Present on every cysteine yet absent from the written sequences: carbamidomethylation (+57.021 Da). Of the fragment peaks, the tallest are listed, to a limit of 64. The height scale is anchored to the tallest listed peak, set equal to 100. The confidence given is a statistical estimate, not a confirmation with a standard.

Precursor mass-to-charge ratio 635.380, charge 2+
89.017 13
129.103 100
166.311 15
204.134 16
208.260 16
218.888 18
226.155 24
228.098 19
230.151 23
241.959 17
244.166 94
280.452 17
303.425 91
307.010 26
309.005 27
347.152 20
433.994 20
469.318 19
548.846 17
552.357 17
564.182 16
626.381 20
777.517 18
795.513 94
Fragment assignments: 129.103 [y1-H2O], 244.166 [y2], 795.513 [y7], 226.155 [y2-H2O], 347.152 [b4], 626.381 [p-H2O++], 469.318 [y4], 228.098 [b3-H2O], 552.357 [y5-H2O]
Call: SSATKPKTPKPK
Confidence: 90%
Could also be: none found
Mods: none
Formula: C56H100N16O17
Theoretical neutral mass: 1268.7452 Da
Measured neutral mass: 1268.745 Da

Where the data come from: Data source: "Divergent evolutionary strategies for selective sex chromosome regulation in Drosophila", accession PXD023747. Organism: Drosophila virilis. Conditions of this sample: treatment: FLAG-only control pull-down; extract: anti-FLAG affinity purification, on-bead tryptic digest. Enzyme used for proteolysis: trypsin. Tandem mass spectra were obtained on Q Exactive HF by means of HCD fragmentation.